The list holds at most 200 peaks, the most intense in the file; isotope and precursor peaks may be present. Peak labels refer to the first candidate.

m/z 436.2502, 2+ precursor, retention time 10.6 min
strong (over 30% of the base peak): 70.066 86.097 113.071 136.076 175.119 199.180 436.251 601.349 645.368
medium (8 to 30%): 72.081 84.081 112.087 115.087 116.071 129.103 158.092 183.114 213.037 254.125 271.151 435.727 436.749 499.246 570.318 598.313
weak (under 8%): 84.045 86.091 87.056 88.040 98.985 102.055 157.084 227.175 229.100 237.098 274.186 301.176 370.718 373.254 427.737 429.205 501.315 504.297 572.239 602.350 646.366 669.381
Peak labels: 175.119 (y1); 274.186 (y2); 373.254 (y3); 504.297 (y4); 601.349 (y5); 301.176 (y5++); 271.151 (b2); 499.246 (b4); 598.313 (b5); 158.092 (y1-NH3); 370.718 (y6-NH3++); 254.125 (b2-NH3); 87.056 (a1); 570.318 (a5); 427.737 (p-NH3++); 436.251 (p++); 229.100 (int PM); 70.066 (imm(P)); 72.081 (imm(V)); 112.087 (imm(R-NH3)); 436.749 (p++ iso1); 602.350 (y5 iso1)
Possible sequences:
#1 NRPMVVR - 99%
Monoisotopic mass: 870.4858 Da
Explained intensity: 49%
Cleavages seen: 5 of 6
Neutral mass: 870.486 Da

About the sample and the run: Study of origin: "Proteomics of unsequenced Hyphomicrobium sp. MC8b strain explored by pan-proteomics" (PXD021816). The sample analysed here came from Hyphomicrobium sp. MC8b. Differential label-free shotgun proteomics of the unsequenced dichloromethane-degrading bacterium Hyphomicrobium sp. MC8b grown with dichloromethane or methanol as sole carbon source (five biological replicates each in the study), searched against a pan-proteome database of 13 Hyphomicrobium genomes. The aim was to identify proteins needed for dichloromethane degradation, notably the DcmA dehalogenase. Sample conditions: strain: MC8b; material: cells; medium: mineral minimal medium; time: exponential phase; genome: PRJEB40967. Enzyme: trypsin. Spectrometer: Q Exactive HF.